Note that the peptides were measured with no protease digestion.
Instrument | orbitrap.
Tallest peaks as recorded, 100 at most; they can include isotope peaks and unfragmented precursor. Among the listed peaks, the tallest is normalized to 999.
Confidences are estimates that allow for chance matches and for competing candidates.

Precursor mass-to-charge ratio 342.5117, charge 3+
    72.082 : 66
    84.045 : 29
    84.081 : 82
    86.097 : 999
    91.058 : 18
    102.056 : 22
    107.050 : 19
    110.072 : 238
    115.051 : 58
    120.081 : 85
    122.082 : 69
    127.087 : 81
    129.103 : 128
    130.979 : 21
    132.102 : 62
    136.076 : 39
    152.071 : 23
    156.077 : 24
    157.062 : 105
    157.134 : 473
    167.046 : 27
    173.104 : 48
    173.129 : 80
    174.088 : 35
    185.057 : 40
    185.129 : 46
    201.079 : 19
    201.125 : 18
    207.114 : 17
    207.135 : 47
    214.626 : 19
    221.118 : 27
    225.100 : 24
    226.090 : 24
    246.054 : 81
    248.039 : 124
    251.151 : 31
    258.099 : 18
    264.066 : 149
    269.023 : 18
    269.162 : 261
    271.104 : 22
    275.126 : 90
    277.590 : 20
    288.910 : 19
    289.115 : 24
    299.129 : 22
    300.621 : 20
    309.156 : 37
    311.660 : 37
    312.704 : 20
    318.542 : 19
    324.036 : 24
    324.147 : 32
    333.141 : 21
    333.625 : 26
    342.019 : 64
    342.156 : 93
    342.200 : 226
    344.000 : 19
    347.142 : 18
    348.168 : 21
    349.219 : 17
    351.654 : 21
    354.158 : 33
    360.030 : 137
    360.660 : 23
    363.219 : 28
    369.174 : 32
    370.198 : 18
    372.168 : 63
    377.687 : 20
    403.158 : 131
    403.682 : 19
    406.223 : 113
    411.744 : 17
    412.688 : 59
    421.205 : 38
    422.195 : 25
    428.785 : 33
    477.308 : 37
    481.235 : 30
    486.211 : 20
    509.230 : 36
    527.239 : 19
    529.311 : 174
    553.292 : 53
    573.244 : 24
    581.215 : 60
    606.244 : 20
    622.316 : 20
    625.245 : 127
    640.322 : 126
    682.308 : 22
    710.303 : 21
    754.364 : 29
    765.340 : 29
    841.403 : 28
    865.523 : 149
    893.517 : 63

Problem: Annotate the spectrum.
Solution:
| m/z | ion |
|---|---|
| 86.097 | imm. L/I |
| 110.072 | imm. H |
| 120.081 | imm. F |
| 132.102 | y1+ |
| 157.134 | a2+ |
| 173.129 | internal LS-CO |
| 185.129 | b2+ |
| 201.125 | internal LS |
| 251.151 | y2-H2O+ |
| 269.162 | y2+ |
| 271.104 | internal SNS-H2O |
| 275.126 | internal HH |
| 289.115 | internal SNS |
| 311.660 | y5-H2O++ |
| 354.158 | internal SFH-H2O |
| 369.174 | b4-NH3+ |
| 372.168 | internal SFH |
| 377.687 | y6++ |
| 406.223 | y3+ |
| 412.688 | y7-NH3++ |
| 421.205 | y7++ |
| 422.195 | internal FHH |
| 486.211 | internal NSFH |
| 509.230 | internal SFHH |
| 553.292 | y4+ |
| 622.316 | y5-H2O+ |
| 640.322 | y5+ |
| 754.364 | y6+ |
| 841.403 | y7+ |

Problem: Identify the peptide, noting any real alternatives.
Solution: ALSNSFHHL
Chance of being right: 99%